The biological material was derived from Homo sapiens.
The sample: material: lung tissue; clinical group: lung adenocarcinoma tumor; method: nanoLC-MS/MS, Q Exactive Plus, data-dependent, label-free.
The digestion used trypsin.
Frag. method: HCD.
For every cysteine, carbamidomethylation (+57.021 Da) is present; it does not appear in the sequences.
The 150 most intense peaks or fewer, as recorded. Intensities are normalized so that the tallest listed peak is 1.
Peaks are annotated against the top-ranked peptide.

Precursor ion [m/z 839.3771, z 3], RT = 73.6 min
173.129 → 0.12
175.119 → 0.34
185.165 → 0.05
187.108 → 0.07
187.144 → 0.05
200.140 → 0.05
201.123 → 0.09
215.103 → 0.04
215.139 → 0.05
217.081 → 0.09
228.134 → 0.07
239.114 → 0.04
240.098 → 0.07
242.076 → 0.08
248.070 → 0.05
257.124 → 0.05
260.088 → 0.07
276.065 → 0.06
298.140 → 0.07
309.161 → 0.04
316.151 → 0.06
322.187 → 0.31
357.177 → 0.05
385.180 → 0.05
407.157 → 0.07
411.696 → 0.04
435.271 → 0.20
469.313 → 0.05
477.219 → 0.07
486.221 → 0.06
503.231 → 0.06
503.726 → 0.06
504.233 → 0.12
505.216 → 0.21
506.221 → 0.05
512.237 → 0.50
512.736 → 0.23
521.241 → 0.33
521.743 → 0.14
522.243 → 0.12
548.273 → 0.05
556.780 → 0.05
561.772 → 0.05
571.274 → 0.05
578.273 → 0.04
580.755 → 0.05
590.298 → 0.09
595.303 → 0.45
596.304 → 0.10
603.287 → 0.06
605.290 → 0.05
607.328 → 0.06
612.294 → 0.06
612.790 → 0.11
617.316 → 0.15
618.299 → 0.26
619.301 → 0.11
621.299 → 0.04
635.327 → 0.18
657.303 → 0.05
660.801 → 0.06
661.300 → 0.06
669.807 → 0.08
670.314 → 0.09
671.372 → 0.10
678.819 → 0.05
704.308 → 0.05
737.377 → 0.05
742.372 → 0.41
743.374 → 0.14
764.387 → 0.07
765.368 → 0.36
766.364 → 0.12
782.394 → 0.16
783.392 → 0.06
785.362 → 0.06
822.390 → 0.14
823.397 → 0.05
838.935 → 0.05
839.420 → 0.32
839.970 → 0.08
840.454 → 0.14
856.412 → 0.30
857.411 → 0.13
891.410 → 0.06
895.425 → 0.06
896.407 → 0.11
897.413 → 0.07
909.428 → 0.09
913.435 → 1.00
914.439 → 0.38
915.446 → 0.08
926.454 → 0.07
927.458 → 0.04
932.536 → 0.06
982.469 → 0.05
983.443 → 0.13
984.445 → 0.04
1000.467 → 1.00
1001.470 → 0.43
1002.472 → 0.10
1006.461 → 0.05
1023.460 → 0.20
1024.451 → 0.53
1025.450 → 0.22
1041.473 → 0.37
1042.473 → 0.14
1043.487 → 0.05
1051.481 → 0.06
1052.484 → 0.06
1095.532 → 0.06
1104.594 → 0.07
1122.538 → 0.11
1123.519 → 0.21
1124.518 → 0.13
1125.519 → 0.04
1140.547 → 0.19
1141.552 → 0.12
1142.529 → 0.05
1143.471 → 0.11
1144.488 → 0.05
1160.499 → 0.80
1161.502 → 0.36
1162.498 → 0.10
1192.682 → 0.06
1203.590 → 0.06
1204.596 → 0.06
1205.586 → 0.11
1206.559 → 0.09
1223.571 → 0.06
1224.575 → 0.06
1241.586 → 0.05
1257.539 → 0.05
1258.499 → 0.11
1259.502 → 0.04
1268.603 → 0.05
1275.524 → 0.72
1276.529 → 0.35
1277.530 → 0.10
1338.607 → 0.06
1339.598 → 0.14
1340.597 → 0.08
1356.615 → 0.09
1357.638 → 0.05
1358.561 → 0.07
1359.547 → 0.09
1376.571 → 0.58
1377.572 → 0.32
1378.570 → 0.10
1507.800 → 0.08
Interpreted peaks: 175.119 = y1; 322.187 = y2; 435.271 = y3; 595.303 = y4; 742.372 = y5; 856.412 = y6; 913.435 = y7; 1000.467 = y8; 1160.499 = y9; 580.755 = y9++; 1275.524 = y10; 1376.571 = y11; 257.124 = b2; 385.180 = b3; 635.327 = b5; 782.394 = b6; 926.454 = b8; 1041.473 = b9; 521.241 = b9++; 1140.547 = b10; 1241.586 = b11; 621.299 = b11++; 1356.615 = b12; 678.819 = b12++; 578.273 = y4-NH3; 896.407 = y7-NH3; 983.443 = y8-NH3; 1143.471 = y9-NH3; 1258.499 = y10-NH3; 1358.561 = y11-H2O; 1359.547 = y11-NH3; 239.114 = b2-H2O; 240.098 = b2-NH3; 504.233 = b4-H2O; 505.216 = b4-NH3; 617.316 = b5-H2O; 618.299 = b5-NH3; 309.161 = b5-H2O++; 764.387 = b6-H2O; 765.368 = b6-NH3; 822.390 = b7-NH3; 411.696 = b7-NH3++; 909.428 = b8-NH3; 1023.460 = b9-H2O; 1024.451 = b9-NH3; 512.237 = b9-H2O++; 1122.538 = b10-H2O; 1123.519 = b10-NH3; 561.772 = b10-H2O++; 1223.571 = b11-H2O; 1224.575 = b11-NH3; 612.294 = b11-H2O++; 612.790 = b11-NH3++; 1338.607 = b12-H2O; 1339.598 = b12-NH3; 669.807 = b12-H2O++; 607.328 = a5; 173.129 = int VT-CO; 187.108 = int N[+0.9840]V-CO; 201.123 = int VT; 215.103 = int N[+0.9840]V; 217.081 = int TD; 242.076 = int GSN[+0.9840]-H2O; 248.070 = int CS; 260.088 = int GSN[+0.9840]; 276.065 = int DC; 298.140 = int N[+0.9840]VT-H2O; 316.151 = int N[+0.9840]VT; 407.157 = int FGSN[+0.9840]; 506.221 = b4-NH3 isotope; 512.736 = b9-H2O++ isotope; 521.743 = b9++ isotope; 522.243 = b9++ 2nd isotope; 596.304 = y4 isotope; 619.301 = b5-NH3 isotope; 670.314 = b12-H2O++ isotope; 743.374 = y5 isotope; 783.392 = b6 isotope; 823.397 = b7-NH3 isotope; 857.411 = y6 isotope; 897.413 = y7-NH3 isotope; 914.439 = y7 isotope; 915.446 = y7 2nd isotope; 927.458 = b8 isotope; 984.445 = y8-NH3 isotope; 1001.470 = y8 isotope; 1002.472 = y8 2nd isotope; 1025.450 = b9-NH3 isotope; 1042.473 = b9 isotope; 1124.518 = b10-NH3 isotope; 1125.519 = b10-NH3 2nd isotope; 1141.552 = b10 isotope; 1161.502 = y9 isotope; 1162.498 = y9 2nd isotope; 1259.502 = y10-NH3 isotope; 1276.529 = y10 isotope; 1277.530 = y10 2nd isotope; 1340.597 = b12-NH3 isotope; 1377.572 = y11 isotope; 1378.570 = y11 2nd isotope
Candidate: QQQHLFGSN[+0.9840]VTDCSGNFCLFR
Assignment confidence: 0.99
Lower-ranked matches: -
Matched intensity: 84% | Bonds covered: 17 of 20 | Species: Homo sapiens | Precursor neutral mass: 2515.109 Da